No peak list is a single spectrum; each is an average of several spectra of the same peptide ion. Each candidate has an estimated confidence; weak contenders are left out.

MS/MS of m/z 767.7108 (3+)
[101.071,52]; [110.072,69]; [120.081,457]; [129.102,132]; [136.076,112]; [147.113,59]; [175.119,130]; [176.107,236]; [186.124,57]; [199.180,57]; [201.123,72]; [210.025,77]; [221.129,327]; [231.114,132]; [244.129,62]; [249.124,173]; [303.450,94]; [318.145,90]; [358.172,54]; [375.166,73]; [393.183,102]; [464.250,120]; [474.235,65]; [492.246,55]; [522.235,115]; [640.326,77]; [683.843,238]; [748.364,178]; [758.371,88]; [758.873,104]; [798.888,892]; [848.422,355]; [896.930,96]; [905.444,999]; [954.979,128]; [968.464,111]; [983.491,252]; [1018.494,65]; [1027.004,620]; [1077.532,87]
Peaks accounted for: 175.119 is y1; 522.235 is y4; 640.326 is y10 2+; 683.843 is y11 2+; 748.364 is y12 2+; 798.888 is y13 2+; 848.422 is y14 2+; 905.444 is y15 2+; 983.491 is y17 2+; 1027.004 is y18 2+; 1077.532 is y19 2+; 249.124 is b2; 492.246 is b5; 954.979 is b17 2+; 896.930 is y15-NH3 2+; 1018.494 is y18-NH3 2+; 231.114 is b2-H2O; 318.145 is b3-H2O; 375.166 is b4-H2O; 474.235 is b5-H2O; 221.129 is a2; 464.250 is a5; 201.123 is int(VT); 244.129 is int(SGV); 358.172 is int(SGVN); 120.081 is immonium F; 136.076 is immonium Y
What it could be:
- FTSGVNVTESPIIYRDESMR | 99%
Formula: C99H157N27O34S | Theoretical neutral mass: 2300.1107 Da | Bond coverage: 12 of 19 | Order taken from the database: G4-V5, P11-D16, S18-M19

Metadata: Organism of origin: Escherichia coli. Acquired with HCD fragmentation.